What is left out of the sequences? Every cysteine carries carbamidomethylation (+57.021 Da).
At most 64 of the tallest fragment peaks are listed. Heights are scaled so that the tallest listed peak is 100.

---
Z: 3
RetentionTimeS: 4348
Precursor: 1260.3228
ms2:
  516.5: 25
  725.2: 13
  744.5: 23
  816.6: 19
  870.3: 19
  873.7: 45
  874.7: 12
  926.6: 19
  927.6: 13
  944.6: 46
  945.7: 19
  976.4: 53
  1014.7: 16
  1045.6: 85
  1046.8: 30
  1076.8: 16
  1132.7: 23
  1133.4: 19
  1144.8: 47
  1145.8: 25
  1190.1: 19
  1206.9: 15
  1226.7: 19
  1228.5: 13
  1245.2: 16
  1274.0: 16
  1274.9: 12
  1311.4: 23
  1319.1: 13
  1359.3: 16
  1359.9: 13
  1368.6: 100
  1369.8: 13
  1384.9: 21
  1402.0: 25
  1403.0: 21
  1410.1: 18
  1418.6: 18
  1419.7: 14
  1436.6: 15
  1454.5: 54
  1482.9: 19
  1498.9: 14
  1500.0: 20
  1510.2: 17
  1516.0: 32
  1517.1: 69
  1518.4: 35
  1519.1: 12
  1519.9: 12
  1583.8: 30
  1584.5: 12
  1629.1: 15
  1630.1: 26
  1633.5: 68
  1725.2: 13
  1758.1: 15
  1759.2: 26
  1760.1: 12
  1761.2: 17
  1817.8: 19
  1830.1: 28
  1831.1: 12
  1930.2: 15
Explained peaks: y10 1045.6; b19^2 976.4; y11 1144.8; y9 944.6; y8 873.7; b29^2 1518.4; y14 1516.0; y10 iso1 1046.8; y5 516.5; y13 1402.0; y11 iso1 1145.8; y7 744.5; b22^2 1132.7; y13 iso1 1403.0; y13-NH3 1384.9; b18^2 or y9-H2O 926.6; y9 iso1 945.7; b17^2 870.3; b23^2 1190.1; b8 816.6; b27^2 1418.6; y12 1274.0; b10 1014.7; y15 1629.1; y16 1758.1; y14-NH3 1498.9; y23^2 1228.5; b33^2 1725.2; y12 iso1 1274.9; y8 iso1 874.7
Top candidate: LN[Deamidated]GGAM[Oxidation]RVPTPNVSLVDLVAELNQEVTAEEVNAALK (80%) / LNGGAM[Oxidation]RVPTPN[Deamidated]VSLVDLVAELNQEVTAEEVNAALK (5%)
The site of the modification is ambiguous.
Protein match: Glyceraldehyde-3-phosphate dehydrogenase 1 (gapA, P09124)
Residues: 227-262

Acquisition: Origin (species): Bacillus subtilis subsp. subtilis str. 168. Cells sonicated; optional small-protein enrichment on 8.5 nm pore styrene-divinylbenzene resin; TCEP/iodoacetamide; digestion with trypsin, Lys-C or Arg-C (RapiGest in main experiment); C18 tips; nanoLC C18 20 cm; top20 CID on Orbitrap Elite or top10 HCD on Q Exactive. Conditions of this sample: strain: 168 trp+; material: cells (intracellular proteins); extract: Lys-C digest; method: LTQ Orbitrap Elite, CID. Digestion of the proteins employed trypsin. Tandem mass spectra were obtained by CID. Low-resolution MS/MS; allow 0.5 m/z on fragment masses.